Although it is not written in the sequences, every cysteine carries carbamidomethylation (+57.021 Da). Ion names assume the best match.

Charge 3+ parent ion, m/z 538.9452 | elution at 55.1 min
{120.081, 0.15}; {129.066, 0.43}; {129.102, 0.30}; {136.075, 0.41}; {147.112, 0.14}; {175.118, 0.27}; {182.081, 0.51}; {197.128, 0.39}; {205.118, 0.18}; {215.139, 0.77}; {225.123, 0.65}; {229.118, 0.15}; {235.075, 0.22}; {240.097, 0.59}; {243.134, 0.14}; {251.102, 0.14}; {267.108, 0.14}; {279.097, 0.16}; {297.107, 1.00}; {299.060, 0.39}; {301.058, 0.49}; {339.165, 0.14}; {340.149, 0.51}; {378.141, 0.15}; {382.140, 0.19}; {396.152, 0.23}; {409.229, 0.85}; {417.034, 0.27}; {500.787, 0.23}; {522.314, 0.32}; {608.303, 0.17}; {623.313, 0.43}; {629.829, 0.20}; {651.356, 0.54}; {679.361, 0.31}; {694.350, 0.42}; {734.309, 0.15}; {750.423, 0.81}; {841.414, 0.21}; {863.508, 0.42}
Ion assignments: 175.118 = y1, 205.118 = y3^2+, 240.097 = b2-H2O, 339.165 = b3-H2O, 340.149 = b3-NH3, 378.141 = int EEH-H2O, 396.152 = int EEH, 409.229 = y3, 500.787 = y8^2+, 522.314 = y4, 629.829 = y10^2+, 651.356 = y5, 679.361 = y11^2+, 734.309 = b6-H2O, 750.423 = y6, 863.508 = y7
Matches: {"EQVEEHIVELPHR": "secure"}
Formula: C70H111N21O23 | Matched intensity: 42% | Bonds covered: 9 of 12 | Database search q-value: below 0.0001 | From protein: Catabolite control protein A (BATR1942_12680, A0ABM5M003) | Location: 313-325 | Precursor neutral mass: 1613.814 Da

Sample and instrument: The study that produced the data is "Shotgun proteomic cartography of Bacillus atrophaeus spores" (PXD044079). Origin (species): Bacillus atrophaeus ATCC 9372. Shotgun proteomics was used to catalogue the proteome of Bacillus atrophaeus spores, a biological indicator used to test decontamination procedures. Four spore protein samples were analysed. Experimental condition: strain: ATCC 9372; material: spores; extract: SDS-PAGE single band, trypsin digest. For digestion, trypsin was used. The mass spectrometer used for acquisition was Q Exactive HF.